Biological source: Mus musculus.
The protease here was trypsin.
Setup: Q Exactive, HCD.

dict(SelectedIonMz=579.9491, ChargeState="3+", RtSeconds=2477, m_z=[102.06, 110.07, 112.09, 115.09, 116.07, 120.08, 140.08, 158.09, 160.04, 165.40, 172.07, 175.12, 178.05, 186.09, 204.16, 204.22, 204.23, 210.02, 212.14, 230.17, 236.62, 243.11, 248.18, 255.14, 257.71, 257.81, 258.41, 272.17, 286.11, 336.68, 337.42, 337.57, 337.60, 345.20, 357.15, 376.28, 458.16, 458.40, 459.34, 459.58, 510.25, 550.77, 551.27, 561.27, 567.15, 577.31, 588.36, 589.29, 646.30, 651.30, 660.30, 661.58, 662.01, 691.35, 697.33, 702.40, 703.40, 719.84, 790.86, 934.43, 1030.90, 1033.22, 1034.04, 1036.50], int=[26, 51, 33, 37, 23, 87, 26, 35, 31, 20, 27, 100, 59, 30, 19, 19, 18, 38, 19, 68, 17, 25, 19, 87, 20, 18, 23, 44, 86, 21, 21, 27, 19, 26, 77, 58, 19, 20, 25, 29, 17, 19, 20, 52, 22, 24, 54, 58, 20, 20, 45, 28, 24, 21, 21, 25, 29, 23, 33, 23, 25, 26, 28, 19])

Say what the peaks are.
175.12 → y1
272.17 → y2
577.31 → y5
691.35 → y6
934.43 → y8
589.29 → y10++
697.33 → y12++
345.20 → b1
561.27 → b3
660.30 → b10++
158.09 → y1-NH3
255.14 → y2-NH3
651.30 → b10-H2O++
102.06 → immonium E
112.09 → immonium R-NH3
120.08 → immonium F
230.17 → whole tag

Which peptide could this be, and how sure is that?
(+229.16)-DSESRNENASFPR
How sure: firm
Runners-up: n/a